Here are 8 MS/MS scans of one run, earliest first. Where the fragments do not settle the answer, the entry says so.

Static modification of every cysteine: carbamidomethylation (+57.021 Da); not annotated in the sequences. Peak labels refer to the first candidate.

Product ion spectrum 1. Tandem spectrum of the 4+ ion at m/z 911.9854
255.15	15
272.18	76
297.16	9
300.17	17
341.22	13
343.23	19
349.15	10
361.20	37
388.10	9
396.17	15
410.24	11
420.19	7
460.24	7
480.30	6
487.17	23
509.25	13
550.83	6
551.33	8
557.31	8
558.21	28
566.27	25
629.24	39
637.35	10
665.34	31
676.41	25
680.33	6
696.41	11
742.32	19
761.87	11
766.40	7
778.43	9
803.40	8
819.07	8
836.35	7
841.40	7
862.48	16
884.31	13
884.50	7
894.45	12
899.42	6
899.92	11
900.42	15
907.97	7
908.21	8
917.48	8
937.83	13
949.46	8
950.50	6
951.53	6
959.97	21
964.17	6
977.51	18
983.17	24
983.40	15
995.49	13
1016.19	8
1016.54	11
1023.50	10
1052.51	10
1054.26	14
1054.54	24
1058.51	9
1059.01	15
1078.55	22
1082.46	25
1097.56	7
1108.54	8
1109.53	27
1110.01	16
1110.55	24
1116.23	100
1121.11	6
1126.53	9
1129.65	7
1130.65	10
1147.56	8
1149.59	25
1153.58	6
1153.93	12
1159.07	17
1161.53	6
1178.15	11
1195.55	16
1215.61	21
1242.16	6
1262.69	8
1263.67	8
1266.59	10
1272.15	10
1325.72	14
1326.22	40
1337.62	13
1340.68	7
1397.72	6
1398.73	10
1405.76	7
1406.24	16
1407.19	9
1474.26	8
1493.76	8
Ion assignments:
  341.22 b(3)
  343.23 y(3)
  410.24 b(4)-H2O
  480.30 y(4)
  557.31 b(5)-H2O
  676.41 y(6)
  862.48 y(8)
  977.51 y(9)
  1078.55 y(10)
  1121.11 y(21)(2+)
  1149.59 y(11)
  1262.69 y(12)
  1325.72 y(25)(2+)
  1326.22 y(25)(2+) isotope
Peptide: IINSFASVCPAQLTIQGHDLTLIATDGEPVHPVK as its M+3 isotope - 80% or IINSFASVCPAQ(deam)LTIQGHDLTLIATDGEPVHPVK as its M+2 isotope - 10% or anything else - 10%
Either deamidation, or the instrument picked a heavier isotope.
Taxon: Psylliodes chrysocephalus

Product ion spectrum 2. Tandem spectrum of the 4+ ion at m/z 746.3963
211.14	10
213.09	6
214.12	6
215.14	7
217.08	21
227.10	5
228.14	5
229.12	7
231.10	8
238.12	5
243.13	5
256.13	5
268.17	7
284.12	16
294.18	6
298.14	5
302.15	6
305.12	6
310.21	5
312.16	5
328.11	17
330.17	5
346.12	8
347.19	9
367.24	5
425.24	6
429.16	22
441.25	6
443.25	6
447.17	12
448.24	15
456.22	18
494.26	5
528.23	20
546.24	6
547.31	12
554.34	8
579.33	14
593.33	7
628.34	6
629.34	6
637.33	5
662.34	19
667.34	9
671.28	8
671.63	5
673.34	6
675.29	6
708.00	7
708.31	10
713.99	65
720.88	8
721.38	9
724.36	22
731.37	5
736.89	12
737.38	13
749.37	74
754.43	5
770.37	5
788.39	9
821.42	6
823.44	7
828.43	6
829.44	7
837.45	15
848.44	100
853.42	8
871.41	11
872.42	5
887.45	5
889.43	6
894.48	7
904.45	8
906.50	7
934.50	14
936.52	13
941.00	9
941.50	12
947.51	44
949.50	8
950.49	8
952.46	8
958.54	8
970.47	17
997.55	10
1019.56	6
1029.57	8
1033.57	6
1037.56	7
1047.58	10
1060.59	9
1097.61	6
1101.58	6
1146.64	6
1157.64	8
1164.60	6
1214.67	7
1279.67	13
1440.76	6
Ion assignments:
  211.14 int. PL
  213.09 int. TE-H2O
  215.14 int. LT
  217.08 b(2)
  227.10 int. PE
  229.12 int. VE
  231.10 int. TE
  238.12 int. PSA-H2O
  243.13 int. EL
  256.13 int. PSA
  268.17 int. GPL
  284.12 int. PEG
  298.14 int. APE
  310.21 int. PLV
  328.11 b(3)-H2O
  330.17 y(3)-NH3
  346.12 b(3)
  347.19 y(3)
  367.24 int. GPLV
  429.16 b(4)-H2O
  443.25 int. TVEL
  447.17 b(4)
  448.24 y(4)
  494.26 int. PEGPL
  528.23 b(5)-H2O
  546.24 b(5)
  547.31 y(5)
  579.33 y(11)(2+)
  593.33 int. PEGPLV
  662.34 y(6)
  675.29 b(6)
  720.88 y(14)(2+)
  721.38 y(14)(2+) isotope
  749.37 y(7)
  848.44 y(8)
  871.41 b(8)-H2O
  889.43 b(8)
  904.45 b(18)-NH3(2+)
  941.00 y(19)(2+)
  941.50 y(19)(2+) isotope
  947.51 y(9)
  970.47 b(9)-H2O
  997.55 y(20)(2+)
  1060.59 y(10)
  1097.61 y(22)(2+)
  1101.58 b(10)
  1157.64 y(11)
  1214.67 y(12)
  1440.76 y(14)
Peptide: DTETVELTVLGKPSAPEGPLVVSDVTAEK as its M+1 isotope - 99%
Formula: C130H217N31O48; Calculated mass: 2980.5492 Da; Taxon: Psylliodes chrysocephalus

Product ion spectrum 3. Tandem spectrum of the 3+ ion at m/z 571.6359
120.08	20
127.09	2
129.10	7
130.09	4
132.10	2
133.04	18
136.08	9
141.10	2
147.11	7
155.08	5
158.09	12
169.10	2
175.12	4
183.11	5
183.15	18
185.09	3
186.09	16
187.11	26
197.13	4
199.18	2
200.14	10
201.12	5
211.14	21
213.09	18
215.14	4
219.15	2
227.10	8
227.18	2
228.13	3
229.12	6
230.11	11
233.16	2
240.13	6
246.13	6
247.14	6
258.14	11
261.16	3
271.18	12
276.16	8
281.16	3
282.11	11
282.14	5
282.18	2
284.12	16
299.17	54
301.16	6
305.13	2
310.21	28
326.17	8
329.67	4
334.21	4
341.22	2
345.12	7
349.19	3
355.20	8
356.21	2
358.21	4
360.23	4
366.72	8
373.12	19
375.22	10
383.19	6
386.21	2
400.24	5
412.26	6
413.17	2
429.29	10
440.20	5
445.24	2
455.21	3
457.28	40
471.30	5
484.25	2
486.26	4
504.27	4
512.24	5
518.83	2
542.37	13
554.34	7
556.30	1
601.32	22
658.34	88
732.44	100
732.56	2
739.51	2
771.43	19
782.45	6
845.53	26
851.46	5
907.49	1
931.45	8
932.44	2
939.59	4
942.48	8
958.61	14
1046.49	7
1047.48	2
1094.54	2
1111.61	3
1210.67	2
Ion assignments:
  120.08 Imm-F
  129.10 y(1)-H2O
  130.09 y(1)-NH3
  133.04 Imm-C(cam)
  147.11 y(1)
  183.15 a(2)
  211.14 b(2)
  258.14 y(2)-H2O
  276.16 y(2)
  284.12 int. GPE
  301.16 y(5)(2+)
  310.21 b(3)
  326.17 int. LPD
  329.67 y(6)(2+)
  358.21 int. FLP
  360.23 int. IVF
  373.12 int. PDC
  375.22 y(3)
  383.19 int. GPEV
  386.21 y(7)(2+)
  429.29 a(4)
  455.21 int. PEVE
  457.28 b(4)
  486.26 y(4)-H2O
  504.27 y(4)
  601.32 y(5)
  658.34 y(6)
  771.43 y(7)
  782.45 b(7)
  931.45 y(8)
  942.48 b(8)
  1046.49 y(9)
Peptide: PIVFLPDCIGPEVEK - 99%
Formula: C79H125N17O23S; Calculated mass: 1711.8855 Da; Taxon: Psylliodes chrysocephalus

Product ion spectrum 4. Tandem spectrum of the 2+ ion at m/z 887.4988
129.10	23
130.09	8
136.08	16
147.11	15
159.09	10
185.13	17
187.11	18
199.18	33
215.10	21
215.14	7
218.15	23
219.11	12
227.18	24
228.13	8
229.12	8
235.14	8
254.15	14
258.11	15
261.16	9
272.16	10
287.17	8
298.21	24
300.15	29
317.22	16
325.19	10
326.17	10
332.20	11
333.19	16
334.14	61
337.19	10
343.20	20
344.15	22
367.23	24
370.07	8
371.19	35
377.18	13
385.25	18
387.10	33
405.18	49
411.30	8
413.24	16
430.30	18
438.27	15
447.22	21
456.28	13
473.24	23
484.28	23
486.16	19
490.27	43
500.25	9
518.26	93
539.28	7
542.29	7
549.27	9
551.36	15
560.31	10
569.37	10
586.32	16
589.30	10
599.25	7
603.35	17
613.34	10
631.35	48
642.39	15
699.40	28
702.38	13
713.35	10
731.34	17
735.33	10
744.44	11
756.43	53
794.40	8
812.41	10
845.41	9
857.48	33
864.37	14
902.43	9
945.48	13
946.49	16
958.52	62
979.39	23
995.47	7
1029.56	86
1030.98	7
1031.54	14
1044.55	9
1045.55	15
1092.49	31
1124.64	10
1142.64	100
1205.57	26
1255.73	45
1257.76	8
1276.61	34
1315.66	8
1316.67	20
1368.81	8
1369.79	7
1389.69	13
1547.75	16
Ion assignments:
  129.10 y(1)-H2O
  130.09 y(1)-NH3
  147.11 y(1)
  185.13 int. AL
  199.18 int. LI-CO
  218.15 y(2)
  219.11 b(2)
  227.18 int. LI
  229.12 int. DL
  258.11 int. ADA
  298.21 int. ALI
  300.15 int. DAL
  317.22 y(3)
  326.17 int. PDL
  334.14 b(3)
  371.19 int. ADAL
  377.18 a(4)
  405.18 b(4)
  411.30 int. ALII
  413.24 int. DALI
  430.30 y(4)
  490.27 a(5)
  500.25 b(5)-H2O
  518.26 b(5)
  603.35 a(6)
  613.34 b(6)-H2O
  631.35 b(6)
  642.39 y(6)
  699.40 y(7)
  756.43 y(8)
  857.48 y(9)
  958.52 y(10)
  1029.56 y(11)
  1124.64 y(12)-H2O
  1142.64 y(12)
  1255.73 y(13)
  1368.81 y(14)
Peptide: FADALIIATTGGPDLVAK as its M+1 isotope - 99%
Formula: C81H133N19O25; Calculated mass: 1771.9720 Da; Taxon: Psylliodes chrysocephalus

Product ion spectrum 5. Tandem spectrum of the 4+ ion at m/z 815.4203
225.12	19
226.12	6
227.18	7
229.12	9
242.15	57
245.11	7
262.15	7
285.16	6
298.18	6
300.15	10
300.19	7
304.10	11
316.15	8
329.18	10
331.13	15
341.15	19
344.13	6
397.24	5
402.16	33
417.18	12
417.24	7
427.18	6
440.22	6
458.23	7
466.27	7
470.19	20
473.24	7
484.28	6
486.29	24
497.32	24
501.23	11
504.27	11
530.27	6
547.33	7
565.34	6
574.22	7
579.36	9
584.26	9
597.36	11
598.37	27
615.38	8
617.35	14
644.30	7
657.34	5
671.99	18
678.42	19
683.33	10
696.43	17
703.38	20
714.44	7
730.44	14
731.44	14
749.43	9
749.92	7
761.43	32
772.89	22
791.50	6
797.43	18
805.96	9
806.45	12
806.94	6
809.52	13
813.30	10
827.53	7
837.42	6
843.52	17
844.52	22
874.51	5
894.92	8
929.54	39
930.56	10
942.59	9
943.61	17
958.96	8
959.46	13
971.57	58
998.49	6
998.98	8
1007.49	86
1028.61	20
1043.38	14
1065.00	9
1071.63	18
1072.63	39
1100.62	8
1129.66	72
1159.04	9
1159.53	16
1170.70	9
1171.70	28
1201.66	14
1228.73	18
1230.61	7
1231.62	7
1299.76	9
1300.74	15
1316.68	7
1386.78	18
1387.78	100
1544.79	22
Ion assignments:
  226.12 int. PGA
  300.19 int. LSV
  304.10 int. GMD
  341.15 int. DPGA
  344.13 int. MDP
  397.24 b(4)-H2O
  417.18 int. IGMD
  470.19 int. PGADE
  486.29 y(8)(2+)
  497.32 y(4)
  574.22 int. PMDTE
  597.36 b(6)-H2O
  598.37 y(5)
  615.38 b(6)
  671.99 y(18)(3+)
  696.43 b(7)-H2O
  714.44 b(7)
  761.43 y(6)
  772.89 y(13)(2+)
  809.52 b(8)-H2O
  827.53 b(8)
  837.42 y(14)(2+)
  874.51 y(7)
  894.92 y(15)(2+)
  958.96 y(17)(2+)
  959.46 y(17)(2+) isotope
  971.57 y(8)
  998.49 y(18)-H2O(2+)
  998.98 y(18)-NH3(2+)
  1007.49 y(18)(2+)
  1065.00 y(19)(2+)
  1100.62 y(9)
  1159.04 y(21)(2+)
  1201.66 y(10)
  1316.68 y(11)
  1544.79 y(13)
Peptide: VLTTLSVLIGMDPGADEPMDTEPIYTPRPK as its M+2 isotope - 99%
Formula: C144H234N34O47S2; Calculated mass: 3255.6407 Da; Taxon: Psylliodes chrysocephalus

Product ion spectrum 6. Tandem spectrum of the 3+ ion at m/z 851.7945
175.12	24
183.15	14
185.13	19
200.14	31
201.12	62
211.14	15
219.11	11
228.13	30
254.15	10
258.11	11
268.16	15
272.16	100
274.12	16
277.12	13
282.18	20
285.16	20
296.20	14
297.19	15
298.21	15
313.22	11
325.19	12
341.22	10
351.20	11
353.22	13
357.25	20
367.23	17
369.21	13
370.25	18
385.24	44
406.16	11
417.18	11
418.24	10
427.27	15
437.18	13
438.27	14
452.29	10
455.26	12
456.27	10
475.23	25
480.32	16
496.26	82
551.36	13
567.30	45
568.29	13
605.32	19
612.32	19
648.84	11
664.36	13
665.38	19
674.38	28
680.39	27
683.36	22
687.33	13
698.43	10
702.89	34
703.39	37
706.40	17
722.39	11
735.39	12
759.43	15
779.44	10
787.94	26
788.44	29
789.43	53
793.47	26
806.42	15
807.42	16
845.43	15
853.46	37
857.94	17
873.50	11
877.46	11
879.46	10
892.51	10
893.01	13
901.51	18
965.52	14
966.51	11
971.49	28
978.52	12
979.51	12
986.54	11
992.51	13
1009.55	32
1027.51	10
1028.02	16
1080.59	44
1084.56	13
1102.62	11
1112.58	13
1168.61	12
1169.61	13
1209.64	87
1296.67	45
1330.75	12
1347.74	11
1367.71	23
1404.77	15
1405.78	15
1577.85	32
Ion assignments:
  175.12 y(1)
  201.12 b(2)
  254.15 b(3)-H2O
  272.16 b(3)
  282.18 int. PLA
  298.21 int. ALL
  357.25 a(4)
  367.23 b(4)-H2O
  385.24 b(4)
  406.16 int. FEE
  417.18 int. PFGD
  480.32 b(5)-H2O
  496.26 y(4)
  551.36 b(6)-H2O
  567.30 y(5)
  605.32 y(11)(2+)
  648.84 y(12)(2+)
  680.39 y(6)
  789.43 y(15)(2+)
  793.47 y(7)
  845.43 y(16)-NH3(2+)
  965.52 y(9)
  1027.51 y(19)(2+)
  1028.02 y(19)(2+) isotope
  1112.58 y(10)
  1209.64 y(11)
  1296.67 y(12)
  1367.71 y(13)
  1577.85 y(15)
Peptide: TVALLAFEEPLASPFGDLLAPSHR as its M+2 isotope - 99%
Formula: C118H183N29O34; Calculated mass: 2550.3482 Da; Taxon: Psylliodes chrysocephalus

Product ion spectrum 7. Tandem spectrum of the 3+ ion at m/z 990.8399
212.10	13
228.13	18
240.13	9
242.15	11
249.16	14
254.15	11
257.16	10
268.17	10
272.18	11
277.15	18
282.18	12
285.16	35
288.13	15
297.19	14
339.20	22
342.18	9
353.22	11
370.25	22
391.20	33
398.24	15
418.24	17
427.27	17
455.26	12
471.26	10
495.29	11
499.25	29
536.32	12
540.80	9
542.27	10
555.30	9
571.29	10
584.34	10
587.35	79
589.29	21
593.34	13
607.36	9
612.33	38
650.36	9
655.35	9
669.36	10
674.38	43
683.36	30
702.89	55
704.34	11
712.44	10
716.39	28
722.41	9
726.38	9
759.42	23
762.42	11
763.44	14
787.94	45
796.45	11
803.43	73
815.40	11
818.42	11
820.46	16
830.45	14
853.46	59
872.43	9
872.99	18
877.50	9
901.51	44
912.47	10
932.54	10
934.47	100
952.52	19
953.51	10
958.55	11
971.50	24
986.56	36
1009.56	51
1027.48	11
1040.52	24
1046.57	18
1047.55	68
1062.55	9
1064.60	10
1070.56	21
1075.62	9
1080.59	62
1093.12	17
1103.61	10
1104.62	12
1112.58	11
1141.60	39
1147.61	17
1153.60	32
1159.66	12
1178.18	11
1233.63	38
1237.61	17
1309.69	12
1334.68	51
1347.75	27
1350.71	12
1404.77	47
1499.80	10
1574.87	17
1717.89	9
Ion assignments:
  249.16 a(2)
  277.15 b(2)
  391.20 b(3)
  571.29 b(5)-H2O
  587.35 y(5)
  589.29 b(5)
  716.39 y(6)
  803.43 y(7)
  815.40 b(7)
  934.47 y(8)
  1027.48 b(9)
  1047.55 y(9)
  1233.63 y(10)
  1237.61 b(11)
  1334.68 y(11)
  1350.71 b(12)
Peptide: YLNPTPEPDPLLGN(deam)ITWLMSEPTTLR as its M+1 isotope - 50% or YLNPTPEPDPLLGNITWLMSEPTTLR as its M+2 isotope - 40%
Either deamidation, or the instrument picked a heavier isotope.
Taxon: Psylliodes chrysocephalus

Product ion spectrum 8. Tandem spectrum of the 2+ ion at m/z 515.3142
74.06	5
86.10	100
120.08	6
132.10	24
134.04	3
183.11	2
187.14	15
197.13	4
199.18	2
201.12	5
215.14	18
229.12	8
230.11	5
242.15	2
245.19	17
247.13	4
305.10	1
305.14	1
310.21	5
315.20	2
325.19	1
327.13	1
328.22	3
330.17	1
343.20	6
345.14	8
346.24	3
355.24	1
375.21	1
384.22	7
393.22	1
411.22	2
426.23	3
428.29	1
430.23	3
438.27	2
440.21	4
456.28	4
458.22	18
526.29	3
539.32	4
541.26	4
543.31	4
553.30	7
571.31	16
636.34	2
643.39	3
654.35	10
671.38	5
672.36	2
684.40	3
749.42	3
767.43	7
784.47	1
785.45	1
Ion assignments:
  74.06 Imm-T
  86.10 Imm-L/I
  132.10 y(1)
  187.14 int. IT-CO
  197.13 int. IT-H2O
  201.12 a(2)
  215.14 int. IT
  229.12 b(2)
  230.11 int. TGA
  242.15 int. GAL
  245.19 y(2)
  328.22 y(3)-H2O
  330.17 b(3)
  343.20 int. TGAL
  345.14 int. DTGA
  346.24 y(3)
  355.24 int. GALI
  430.23 a(5)
  440.21 b(5)-H2O
  458.22 b(5)
  543.31 a(6)
  553.30 b(6)-H2O
  571.31 b(6)
  684.40 b(7)
  767.43 b(8)-H2O
  785.45 b(8)
Peptide: IDTGALITLL - 99%
Formula: C47H84N10O15; Calculated mass: 1028.6118 Da; Taxon: Psylliodes chrysocephalus

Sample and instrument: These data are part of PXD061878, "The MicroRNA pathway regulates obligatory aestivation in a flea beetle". The sample originates from Psylliodes chrysocephalus. Conditions of this sample: material: whole body, adult females (pool of 4). Enzyme: trypsin. Data were collected with HCD fragmentation on Q Exactive.